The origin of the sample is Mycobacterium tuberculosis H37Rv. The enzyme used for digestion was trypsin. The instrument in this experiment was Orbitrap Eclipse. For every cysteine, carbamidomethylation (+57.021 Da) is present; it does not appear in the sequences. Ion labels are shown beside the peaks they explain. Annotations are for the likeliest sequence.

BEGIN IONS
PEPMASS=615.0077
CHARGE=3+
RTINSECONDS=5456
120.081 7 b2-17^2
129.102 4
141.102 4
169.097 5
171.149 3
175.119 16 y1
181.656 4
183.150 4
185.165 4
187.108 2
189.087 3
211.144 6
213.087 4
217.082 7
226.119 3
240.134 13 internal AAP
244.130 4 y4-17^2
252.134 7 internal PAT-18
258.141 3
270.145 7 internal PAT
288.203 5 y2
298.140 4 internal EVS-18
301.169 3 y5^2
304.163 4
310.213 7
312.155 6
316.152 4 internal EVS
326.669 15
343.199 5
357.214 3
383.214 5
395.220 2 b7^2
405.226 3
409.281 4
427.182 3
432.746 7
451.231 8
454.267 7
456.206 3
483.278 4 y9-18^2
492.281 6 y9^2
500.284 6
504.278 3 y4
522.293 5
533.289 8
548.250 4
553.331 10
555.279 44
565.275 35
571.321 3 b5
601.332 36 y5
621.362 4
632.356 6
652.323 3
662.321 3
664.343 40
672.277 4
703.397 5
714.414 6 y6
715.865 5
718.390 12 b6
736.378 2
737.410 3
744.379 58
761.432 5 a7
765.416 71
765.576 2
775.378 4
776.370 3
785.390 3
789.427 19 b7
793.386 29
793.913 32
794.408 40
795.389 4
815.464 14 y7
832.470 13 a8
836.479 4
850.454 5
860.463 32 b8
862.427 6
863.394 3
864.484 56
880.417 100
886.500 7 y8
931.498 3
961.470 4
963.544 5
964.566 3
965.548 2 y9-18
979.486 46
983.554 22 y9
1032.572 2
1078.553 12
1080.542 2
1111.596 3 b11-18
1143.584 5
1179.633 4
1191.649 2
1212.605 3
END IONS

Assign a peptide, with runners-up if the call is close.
{"RVEVSFAAPATLPESLR": "near certain"}
Looks chimeric with: KDPDVPLVVSEVNFER (3+), giving 304.163 is y2, 451.231 is y3, 555.279 is b5, 565.275 is y4, 664.343 is y5, 765.416 is b7, 793.386 is y6, 864.484 is b8, 880.417 is y7, 979.486 is y8, 1078.553 is y9, 1179.633 is b11